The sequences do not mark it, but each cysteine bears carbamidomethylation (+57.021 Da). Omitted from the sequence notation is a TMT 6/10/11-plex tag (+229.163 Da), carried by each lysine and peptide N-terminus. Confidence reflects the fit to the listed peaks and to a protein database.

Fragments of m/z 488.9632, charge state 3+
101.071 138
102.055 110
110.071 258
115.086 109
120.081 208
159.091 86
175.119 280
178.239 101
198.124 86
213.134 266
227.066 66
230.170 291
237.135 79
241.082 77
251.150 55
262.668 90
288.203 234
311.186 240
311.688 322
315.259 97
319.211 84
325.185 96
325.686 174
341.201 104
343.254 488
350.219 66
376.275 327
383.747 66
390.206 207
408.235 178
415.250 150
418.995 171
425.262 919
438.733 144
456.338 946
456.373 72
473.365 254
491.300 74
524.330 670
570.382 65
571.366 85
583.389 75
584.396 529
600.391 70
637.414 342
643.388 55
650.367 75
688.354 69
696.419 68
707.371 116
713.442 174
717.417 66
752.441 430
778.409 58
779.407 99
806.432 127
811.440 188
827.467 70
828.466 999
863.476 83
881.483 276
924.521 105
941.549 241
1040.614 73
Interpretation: LLQEDLVHIR
Probability correct: 0.99
Mods: only the fixed ones
Molecular formula: C63[13C]4H114N17[15N]O18
Intensity explained: 68%
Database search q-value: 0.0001
Protein match: Pleckstrin homology domain containing A7 (PLEKHA5, A0ABI7XND1)
Position in protein: 799-808
Observed mass: 1463.868 Da
Residues whose order the peaks leave open: none
Peak annotations: 828.466: b5; 456.338: b2; 425.262: y3; 524.330: y4; 584.396: b3; 343.254: b1; 752.441: y6; 637.414: y5; 230.170: cleaved tag; 175.119: y1; 881.483: y7; 213.134: y3^2+; 110.071: imm H; 941.549: b6; 288.203: y2; 811.440: b5-NH3; 408.235: y3-NH3; 713.442: b4; 101.071: imm Q; 102.055: imm E; 924.521: b6-NH3; 315.259: a1; 262.668: y4^2+; 319.211: y5^2+; 863.476: y7-H2O; 237.135: int. VH; 1040.614: b7; 696.419: b4-NH3; 350.219: int. LVH; 251.150: int. HI

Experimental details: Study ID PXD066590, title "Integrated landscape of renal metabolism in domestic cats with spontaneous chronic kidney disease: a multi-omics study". The sample was taken from Felis catus. Conditions of this sample: material: kidney medulla. The digesting enzyme was trypsin. Spectra were acquired on Orbitrap Fusion Lumos.